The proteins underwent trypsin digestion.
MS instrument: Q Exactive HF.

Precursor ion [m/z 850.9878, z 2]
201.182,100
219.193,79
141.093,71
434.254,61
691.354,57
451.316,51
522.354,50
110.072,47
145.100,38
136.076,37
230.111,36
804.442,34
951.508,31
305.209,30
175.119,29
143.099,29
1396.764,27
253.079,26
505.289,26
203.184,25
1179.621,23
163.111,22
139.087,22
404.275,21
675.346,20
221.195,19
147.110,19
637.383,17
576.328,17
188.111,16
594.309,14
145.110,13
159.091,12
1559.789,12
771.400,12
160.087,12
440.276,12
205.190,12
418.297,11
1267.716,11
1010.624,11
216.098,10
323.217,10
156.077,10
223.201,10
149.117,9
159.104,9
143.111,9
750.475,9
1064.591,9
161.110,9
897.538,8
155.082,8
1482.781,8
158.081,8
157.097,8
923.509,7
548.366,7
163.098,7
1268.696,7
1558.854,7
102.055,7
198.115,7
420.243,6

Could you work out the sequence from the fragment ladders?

With m/z 850.9878 and charge 2+, the precursor has a neutral mass of 1699.961 Da.

y series read C-terminus first; origin at water plus a proton (19.018):
y1 451.316: +432.298 = K(+304.21)
y2 522.354: +71.038 = A
y3 637.383: +115.029 = D
y4 750.475: +113.092 = L/I
y5 897.538: +147.063 = F
y6 1010.624: +113.086 = L/I
y ion 1267.716: +257.092 = a gap, perhaps C(+57.02) + P, or E + Q
MH+ minus the last y ion: 433.25 = E with the terminal +304.21

b series, read from the N-terminus, beginning at a proton (1.007):
b1 434.254: +433.247 = E with the terminal +304.21
b2 505.289: +71.035 = A
b3 576.328: +71.039 = A
b4 691.354: +115.026 = D
b5 804.442: +113.088 = L/I
b6 951.508: +147.066 = F
b7 1064.591: +113.083 = L/I
b8 1179.621: +115.030 = D
Subtracting water and the last b ion from MH+: 503.34 = a gap, perhaps A + K(+304.21)

The peptide assignment is (itraq8)-EAADLFIDAK(itraq8), for which the calculated mass is 1699.961 Da. The mass differences alone cannot distinguish L from I.

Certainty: 0.99
Labelled peaks: 102.055: immonium E, 434.254: b1, 451.316: y1, 505.289: b2, 522.354: y2, 576.328: b3, 637.383: y3, 691.354: b4, 750.475: y4, 804.442: b5, 897.538: y5, 923.509: a6, 951.508: b6, 1010.624: y6, 1064.591: b7, 1179.621: b8, 1267.716: y9